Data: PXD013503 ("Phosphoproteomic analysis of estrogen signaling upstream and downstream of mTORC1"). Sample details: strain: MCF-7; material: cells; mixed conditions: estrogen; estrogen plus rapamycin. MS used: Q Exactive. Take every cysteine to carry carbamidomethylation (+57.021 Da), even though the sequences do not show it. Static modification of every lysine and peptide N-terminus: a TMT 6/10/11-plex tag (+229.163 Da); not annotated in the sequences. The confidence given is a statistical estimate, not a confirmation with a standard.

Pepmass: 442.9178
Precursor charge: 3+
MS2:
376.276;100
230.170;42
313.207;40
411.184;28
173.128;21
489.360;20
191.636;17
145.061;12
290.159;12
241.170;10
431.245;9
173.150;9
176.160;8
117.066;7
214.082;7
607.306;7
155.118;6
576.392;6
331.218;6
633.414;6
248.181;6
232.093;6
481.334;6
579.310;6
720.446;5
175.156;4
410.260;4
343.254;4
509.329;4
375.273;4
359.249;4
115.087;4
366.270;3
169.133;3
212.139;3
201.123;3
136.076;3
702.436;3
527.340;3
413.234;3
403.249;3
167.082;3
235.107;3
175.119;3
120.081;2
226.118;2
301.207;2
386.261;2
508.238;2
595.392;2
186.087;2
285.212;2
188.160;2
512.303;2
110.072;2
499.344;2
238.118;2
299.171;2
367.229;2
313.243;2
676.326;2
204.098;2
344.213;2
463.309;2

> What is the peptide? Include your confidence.
T(+79.97)PVSGSLK (99%)

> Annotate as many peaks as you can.
376.28 y1, 489.36 y2, 576.39 y3, 633.41 y4, 720.45 y5, 410.26 y6 2+, 411.18 b1, 508.24 b2, 607.31 b3, 359.25 y1-NH3, 702.44 y5-H2O, 509.33 b3-H3PO4, 676.33 b4-H2O, 579.31 a3, 214.08 int. SGS-H2O, 232.09 int. SGS, 230.17 intact tag

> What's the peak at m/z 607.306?
m/z 607.306 = b3; the first 3 residues (TPV), charge 1+.

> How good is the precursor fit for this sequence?
Error -3.5 ppm vs. calculated m/z 442.9193.

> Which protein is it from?
THO complex subunit 2 (THOC2, Q8NI27), residues 1385 to 1392.